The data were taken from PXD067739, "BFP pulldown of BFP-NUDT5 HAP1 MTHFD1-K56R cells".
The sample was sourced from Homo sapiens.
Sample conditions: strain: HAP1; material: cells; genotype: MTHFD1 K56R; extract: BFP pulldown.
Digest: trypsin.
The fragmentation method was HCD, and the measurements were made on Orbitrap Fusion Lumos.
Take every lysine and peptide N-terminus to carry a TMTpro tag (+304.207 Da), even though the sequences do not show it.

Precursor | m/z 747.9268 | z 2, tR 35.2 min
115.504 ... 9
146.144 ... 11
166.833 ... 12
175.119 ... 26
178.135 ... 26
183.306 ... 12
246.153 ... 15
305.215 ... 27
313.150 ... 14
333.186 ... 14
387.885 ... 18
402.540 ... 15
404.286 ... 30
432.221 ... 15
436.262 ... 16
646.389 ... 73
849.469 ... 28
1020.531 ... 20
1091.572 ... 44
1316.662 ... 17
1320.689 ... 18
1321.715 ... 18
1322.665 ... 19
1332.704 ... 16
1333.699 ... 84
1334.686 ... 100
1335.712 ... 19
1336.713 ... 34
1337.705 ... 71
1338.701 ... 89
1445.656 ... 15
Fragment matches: 175.12 = y1; 333.19 = y3; 646.39 = y6; 1020.53 = y10; 1091.57 = y11; 404.29 = b1; 849.47 = b6; 305.22 = whole tag
Top hit: VATGTDLLSGTR
Confidence in the match: 0.85
Other contenders: another sequence or form, 0.15
PTMs: only the fixed ones; Molecular formula: C57[13C]7H112N16[15N]2O22; Calculated monoisotopic mass: 1493.8374 Da; Organism: Homo sapiens; Observed mass: 1493.839 Da; Order taken from the database: T3-D6, L7-S9, G10-T11